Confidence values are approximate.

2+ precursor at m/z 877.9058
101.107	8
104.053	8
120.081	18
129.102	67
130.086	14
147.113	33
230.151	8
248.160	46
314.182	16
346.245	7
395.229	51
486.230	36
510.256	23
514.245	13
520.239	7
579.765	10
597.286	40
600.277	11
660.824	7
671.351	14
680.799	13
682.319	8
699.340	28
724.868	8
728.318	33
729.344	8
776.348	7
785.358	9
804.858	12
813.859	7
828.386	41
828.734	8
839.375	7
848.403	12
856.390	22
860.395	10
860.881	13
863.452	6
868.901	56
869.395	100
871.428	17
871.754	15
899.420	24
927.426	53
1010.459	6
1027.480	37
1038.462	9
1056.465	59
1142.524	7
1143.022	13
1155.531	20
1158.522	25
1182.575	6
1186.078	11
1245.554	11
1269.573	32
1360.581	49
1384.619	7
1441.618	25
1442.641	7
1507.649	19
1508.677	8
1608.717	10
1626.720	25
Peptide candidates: {"KGQGDNVEAQMSDFTK": "near certain, 99%"}
Mods: none
Theoretical neutral mass: 1753.7941 Da
Share of listed intensity explained: 89%
Backbone bonds with an ion: 15 of 15
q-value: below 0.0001
Protein match: beta-N-acetylhexosaminidase (Amuc_1032, B2UQX3)
Residues: 298-313
Species: Akkermansia muciniphila
Peak labels:
a1 101.107
M immonium 104.053
F immonium 120.081
y1-H2O 129.102
y1-NH3 130.086
y1 147.113
y2-H2O 230.151
y2 248.160
b3 314.182
y3 395.229
b5 486.230
y4 510.256
b10++ 514.245
b11++ 579.765
y5 597.286
b6 600.277
a7 671.351
b13++ 680.799
b7-NH3 682.319
b7 699.340
y6 728.318
y14-H2O++ 776.348
y14++ 785.358
b15++ 804.858
y15++ 813.859
b8 828.386
y7-NH3 839.375
y7 856.390
parent-H2O++ 868.901
parent-NH3++ 869.395
a9 871.428
b9 899.420
y8 927.426
b10-NH3 1010.459
b10 1027.480
y9-H2O 1038.462
y9 1056.465
y10 1155.531
b11 1158.522
b12 1245.554
y11 1269.573
b13 1360.581
y12 1384.619
y13 1441.618
b14 1507.649
b15 1608.717
y15 1626.720

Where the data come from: The sample material stems from Akkermansia muciniphila ATCC BAA-835. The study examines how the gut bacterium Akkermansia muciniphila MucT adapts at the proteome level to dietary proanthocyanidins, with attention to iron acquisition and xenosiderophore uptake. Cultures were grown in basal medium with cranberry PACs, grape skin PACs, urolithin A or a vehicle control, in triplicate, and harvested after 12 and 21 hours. Sample conditions: strain: MucT (ATCC BAA-835); material: cells; medium: basal medium; treatment: vehicle control; time: 21 h. Digest: trypsin. Instrument = Orbitrap Exploris 480; fragmentation = HCD.